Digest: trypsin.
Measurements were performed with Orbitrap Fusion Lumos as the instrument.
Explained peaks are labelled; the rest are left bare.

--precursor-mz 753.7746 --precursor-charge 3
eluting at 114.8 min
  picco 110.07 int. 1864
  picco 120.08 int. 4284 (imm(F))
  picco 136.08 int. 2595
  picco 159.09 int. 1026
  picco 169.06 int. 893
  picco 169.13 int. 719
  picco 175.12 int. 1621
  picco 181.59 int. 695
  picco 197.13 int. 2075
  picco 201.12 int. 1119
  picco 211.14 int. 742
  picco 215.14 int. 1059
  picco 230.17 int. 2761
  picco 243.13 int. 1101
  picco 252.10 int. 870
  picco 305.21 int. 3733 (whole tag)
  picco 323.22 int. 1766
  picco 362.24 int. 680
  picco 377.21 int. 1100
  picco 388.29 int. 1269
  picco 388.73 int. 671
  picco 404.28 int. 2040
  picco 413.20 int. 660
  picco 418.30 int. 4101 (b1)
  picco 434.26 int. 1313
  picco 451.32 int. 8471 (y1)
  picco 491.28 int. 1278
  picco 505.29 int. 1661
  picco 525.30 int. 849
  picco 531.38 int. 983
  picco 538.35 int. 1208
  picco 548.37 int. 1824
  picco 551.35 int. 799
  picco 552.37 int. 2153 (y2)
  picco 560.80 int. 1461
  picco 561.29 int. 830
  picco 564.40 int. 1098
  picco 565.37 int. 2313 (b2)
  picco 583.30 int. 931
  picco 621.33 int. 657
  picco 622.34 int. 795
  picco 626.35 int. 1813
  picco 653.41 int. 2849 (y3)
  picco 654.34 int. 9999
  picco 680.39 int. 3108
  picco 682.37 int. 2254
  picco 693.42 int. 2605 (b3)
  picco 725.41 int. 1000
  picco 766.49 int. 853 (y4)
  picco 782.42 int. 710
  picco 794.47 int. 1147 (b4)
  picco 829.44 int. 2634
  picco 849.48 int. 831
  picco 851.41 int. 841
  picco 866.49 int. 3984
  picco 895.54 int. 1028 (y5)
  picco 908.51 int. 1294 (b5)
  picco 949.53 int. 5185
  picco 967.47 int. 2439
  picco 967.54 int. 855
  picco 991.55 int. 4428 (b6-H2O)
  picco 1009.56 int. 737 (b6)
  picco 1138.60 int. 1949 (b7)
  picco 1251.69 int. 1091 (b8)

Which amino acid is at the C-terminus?
Lysine, symbol K.

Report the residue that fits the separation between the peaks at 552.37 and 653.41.
The separation is 101.04, consistent with threonine (T) at residue mass 101.05.

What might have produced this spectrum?
[TMTpro]-LFQTNTELLELTTK[TMTpro]
Certainty: secure

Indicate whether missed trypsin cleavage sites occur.
The peptide contains none.